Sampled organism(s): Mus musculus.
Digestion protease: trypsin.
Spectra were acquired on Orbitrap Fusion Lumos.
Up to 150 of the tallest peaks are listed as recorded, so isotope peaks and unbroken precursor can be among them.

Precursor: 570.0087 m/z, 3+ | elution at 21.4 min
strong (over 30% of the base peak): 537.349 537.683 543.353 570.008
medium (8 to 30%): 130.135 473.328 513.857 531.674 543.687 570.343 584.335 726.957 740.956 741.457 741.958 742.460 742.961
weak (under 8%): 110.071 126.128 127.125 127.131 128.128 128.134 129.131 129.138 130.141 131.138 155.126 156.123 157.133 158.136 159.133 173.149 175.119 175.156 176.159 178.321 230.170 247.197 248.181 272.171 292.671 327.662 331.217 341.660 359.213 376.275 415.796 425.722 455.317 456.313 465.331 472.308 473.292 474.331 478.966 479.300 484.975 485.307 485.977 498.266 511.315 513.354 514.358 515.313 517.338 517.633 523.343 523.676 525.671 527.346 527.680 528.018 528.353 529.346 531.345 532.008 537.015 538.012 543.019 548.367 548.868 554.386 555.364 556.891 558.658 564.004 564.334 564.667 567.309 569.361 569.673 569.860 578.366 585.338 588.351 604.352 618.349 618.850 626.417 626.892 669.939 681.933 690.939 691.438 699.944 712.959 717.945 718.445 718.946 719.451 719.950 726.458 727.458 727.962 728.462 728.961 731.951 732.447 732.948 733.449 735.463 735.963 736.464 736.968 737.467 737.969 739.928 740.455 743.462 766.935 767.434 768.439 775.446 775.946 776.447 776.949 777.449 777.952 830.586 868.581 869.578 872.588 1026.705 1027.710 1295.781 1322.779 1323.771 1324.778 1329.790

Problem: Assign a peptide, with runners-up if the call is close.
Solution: (tmt)-ERS(ph)PVK(tmt)PK(tmt) (confidence 0.99)

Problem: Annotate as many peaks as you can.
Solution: precursor-H3PO4³⁺ = 537.349; precursor³⁺ = 570.008; precursor-H3PO4³⁺+i = 537.683; precursor³⁺+i = 570.343; y5²⁺ = 513.857; y2 = 473.328; b3-H3PO4 = 584.335; reporter = 130.135; reporter = 129.138; reporter = 130.141; reporter = 129.131; cleaved tag = 230.170; reporter = 126.128; reporter = 128.134; reporter = 127.131; precursor-NH3³⁺ = 564.334; y5²⁺+i = 514.358; reporter = 131.138; reporter = 128.128; b6²⁺ = 618.349; reporter = 127.125; precursor-H2O³⁺ = 564.004; precursor-NH3³⁺+i = 564.667; y6-H3PO4²⁺ = 548.367; b3²⁺ = 341.660; y5 = 1026.705; b2 = 515.313; y1 = 376.275; y3²⁺ = 415.796; b3-H3PO4²⁺ = 292.671; b6²⁺+i = 618.850; int PVK(tmt) = 554.386; y3 = 830.586; y2+i = 474.331; b1 = 359.213; b3-H3PO4+i = 585.338; y6-H3PO4²⁺+i = 548.868; y2-H2O = 455.317; y7-H3PO4²⁺ = 626.417; y4²⁺ = 465.331; y6-H2O²⁺ = 588.351; a1 = 331.217; y5+i = 1027.710

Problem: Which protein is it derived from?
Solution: RNA-binding protein 15 (Rbm15, Q0VBL3), residues 49 to 56.